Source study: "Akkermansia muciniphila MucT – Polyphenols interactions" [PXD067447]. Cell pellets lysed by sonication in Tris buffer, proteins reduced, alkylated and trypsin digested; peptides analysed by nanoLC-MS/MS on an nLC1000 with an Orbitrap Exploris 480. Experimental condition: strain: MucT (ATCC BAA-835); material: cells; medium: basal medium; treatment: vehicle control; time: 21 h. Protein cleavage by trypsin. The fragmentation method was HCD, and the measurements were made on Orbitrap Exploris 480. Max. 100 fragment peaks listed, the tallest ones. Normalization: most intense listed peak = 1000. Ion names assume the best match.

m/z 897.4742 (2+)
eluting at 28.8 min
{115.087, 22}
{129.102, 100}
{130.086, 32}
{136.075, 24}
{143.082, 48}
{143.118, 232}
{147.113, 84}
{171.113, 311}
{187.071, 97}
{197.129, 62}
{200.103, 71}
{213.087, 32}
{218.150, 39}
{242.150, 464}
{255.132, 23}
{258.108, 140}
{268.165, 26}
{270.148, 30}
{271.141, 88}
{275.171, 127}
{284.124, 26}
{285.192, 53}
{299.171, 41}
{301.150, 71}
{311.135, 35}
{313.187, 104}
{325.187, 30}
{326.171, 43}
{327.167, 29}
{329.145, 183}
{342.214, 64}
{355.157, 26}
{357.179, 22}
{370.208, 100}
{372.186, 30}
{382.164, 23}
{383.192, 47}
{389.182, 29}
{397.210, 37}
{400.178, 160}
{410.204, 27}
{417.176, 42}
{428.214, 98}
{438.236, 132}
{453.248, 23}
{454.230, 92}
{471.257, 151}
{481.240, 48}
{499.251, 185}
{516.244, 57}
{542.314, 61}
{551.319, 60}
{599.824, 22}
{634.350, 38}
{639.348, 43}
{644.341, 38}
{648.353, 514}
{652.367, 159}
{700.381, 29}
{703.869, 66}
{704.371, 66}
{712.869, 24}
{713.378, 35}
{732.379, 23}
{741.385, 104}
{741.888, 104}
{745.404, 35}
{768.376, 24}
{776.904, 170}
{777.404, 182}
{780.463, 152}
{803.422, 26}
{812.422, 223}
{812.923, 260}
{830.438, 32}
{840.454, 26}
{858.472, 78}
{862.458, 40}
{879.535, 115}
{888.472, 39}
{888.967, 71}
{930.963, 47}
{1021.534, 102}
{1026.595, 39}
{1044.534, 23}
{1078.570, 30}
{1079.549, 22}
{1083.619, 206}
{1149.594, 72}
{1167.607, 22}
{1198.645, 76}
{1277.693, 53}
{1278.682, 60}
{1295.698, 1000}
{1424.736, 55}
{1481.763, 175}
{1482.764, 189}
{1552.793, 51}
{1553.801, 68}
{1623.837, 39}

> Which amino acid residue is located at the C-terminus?
K, lysine.

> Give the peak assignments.
int AA-CO (115.087); y1-H2O (129.102); y1-NH3 (130.086); imm(Y) (136.075); int AA (143.082); a2 (143.118); y1 (147.113); b2 (171.113); int GE (187.071); int AAG (200.103); int PD (213.087); y2 (218.150); b3 (242.150); int AGE (258.108); y3 (275.171); int GEP (284.124); a4 (285.192); int VAAG (299.171); b4 (313.187); int AAGE (329.145); a5 (342.214); b5 (370.208); int PDGF (417.176); y4 (438.236); a6 (471.257); b6-H2O (481.240); b6 (499.251); int PDGFV (516.244); y10++ (542.314); y5 (551.319); y11++ (599.824); y6-H2O (634.350); y12-H2O++ (639.348); int PDGFVK (644.341); y12++ (648.353); y6 (652.367); y13-H2O++ (703.869); y13-H2O++ isotope (704.371); y13++ (712.869); y14-H2O++ (732.379); y14++ (741.385); y14++ isotope (741.888); y15++ (776.904); y15++ isotope (777.404); y7 (780.463); y16-H2O++ (803.422); y16++ (812.422); y16++ isotope (812.923); y8 (879.535); parent-H2O++ (888.472); parent-NH3++ (888.967); y9 (1026.595); y10 (1083.619); y11 (1198.645); y12-H2O (1277.693); y12-NH3 (1278.682); y12 (1295.698); y13 (1424.736); y14 (1481.763); y14 isotope (1482.764); y15 (1552.793); y15 isotope (1553.801); y16 (1623.837)

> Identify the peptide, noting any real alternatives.
AVAAGEPDGFVKTLYGAK, probability 0.99

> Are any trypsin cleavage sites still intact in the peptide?
Number missed: 1, directly after K12.

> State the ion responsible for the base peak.
Assignment for m/z 1295.698: y12, i.e. the last 12 residues (PDGFVKTLYGAK), charge 1+.

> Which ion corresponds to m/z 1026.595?
The signal at m/z 1026.595 is annotated y9: the last 9 residues (FVKTLYGAK), charge 1+.